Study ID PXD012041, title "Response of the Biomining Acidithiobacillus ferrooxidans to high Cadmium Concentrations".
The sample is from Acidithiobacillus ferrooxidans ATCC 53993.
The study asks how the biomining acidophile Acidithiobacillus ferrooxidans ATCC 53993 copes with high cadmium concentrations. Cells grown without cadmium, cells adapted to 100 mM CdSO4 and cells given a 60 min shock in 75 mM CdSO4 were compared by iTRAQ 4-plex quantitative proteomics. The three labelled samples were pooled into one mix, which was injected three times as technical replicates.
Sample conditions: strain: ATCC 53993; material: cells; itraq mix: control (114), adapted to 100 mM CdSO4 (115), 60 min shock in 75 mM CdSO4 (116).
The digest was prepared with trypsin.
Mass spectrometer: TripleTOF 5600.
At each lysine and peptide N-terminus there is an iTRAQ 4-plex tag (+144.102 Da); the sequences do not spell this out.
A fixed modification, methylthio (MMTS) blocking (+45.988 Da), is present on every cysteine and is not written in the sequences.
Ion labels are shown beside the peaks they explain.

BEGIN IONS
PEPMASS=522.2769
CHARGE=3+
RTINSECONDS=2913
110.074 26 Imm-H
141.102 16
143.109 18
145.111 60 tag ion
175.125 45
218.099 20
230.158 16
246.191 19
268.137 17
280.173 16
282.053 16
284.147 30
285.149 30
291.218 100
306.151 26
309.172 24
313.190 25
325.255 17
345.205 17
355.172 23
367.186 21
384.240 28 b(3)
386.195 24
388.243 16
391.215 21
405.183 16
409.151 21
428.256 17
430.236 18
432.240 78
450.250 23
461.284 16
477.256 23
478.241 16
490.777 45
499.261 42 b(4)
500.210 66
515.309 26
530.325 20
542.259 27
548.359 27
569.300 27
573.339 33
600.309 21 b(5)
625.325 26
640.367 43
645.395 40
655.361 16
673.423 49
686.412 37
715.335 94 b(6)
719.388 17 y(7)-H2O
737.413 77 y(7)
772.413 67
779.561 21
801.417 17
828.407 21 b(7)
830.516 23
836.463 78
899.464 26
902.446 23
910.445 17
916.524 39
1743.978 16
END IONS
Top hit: APADTDIPAHASVR, probability 90%
Mods: only the fixed ones
Elemental formula: C64[13C]3H109N20[15N]O22
Theoretical neutral mass: 1563.8127 Da
Error: -2.4 ppm
Matched intensity: 19%
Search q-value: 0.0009